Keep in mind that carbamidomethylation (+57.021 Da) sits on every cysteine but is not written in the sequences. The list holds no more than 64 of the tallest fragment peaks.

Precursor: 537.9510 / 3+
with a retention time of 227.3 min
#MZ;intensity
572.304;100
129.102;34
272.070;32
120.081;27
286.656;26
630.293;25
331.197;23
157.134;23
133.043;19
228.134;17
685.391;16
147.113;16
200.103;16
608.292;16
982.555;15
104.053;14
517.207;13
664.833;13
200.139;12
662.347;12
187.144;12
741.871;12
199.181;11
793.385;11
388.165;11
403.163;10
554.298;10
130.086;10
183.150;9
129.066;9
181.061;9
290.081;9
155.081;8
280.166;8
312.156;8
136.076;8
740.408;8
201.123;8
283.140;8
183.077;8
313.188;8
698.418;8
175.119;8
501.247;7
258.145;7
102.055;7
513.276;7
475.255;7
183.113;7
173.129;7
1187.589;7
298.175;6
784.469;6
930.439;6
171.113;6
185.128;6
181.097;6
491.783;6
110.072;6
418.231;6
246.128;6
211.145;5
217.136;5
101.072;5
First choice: (ac)-SCINLPTVLPGSPSK (prob. 99%)
Formula: C70H118N18O23S
Monoisotopic mass: 1610.8338 Da
Error: -1.6 ppm
Intensity explained: 61%
Cleavages seen: 10 of 14
Source protein: Thymidine kinase, cytosolic (TK1, P04183)
Protein positions: 2-16
Organism: Homo sapiens
Order taken from the database: S1-C2, P6-V8, P13-S14
Fragment ions:
ion	m/z
a1	102.06
y1-H2O	129.10
y1-NH3	130.09
imm. C(cam)	133.04
y1	147.11
int PG	155.08
int TV-CO	173.13
int TV-H2O	183.11
int LP-CO	183.15
int IN-CO	200.14
int TV	201.12
int LP	211.15
int IN	228.13
b2-H2O	272.07
int PTV-H2O	280.17
y6++	286.66
b2	290.08
int PTV	298.18
y3-H2O	313.19
y3	331.20
int CIN	388.17
b3	403.16
y4	418.23
y5	475.26
y10++	491.78
int CINL	501.25
b4	517.21
y6-H2O	554.30
y6	572.30
b5	630.29
y7	685.39
y10	982.56

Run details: Taxonomy: Homo sapiens. Conditions of this sample: material: cell line; strain: PEO1. The digesting enzyme was trypsin. Note that fragmentation was by HCD.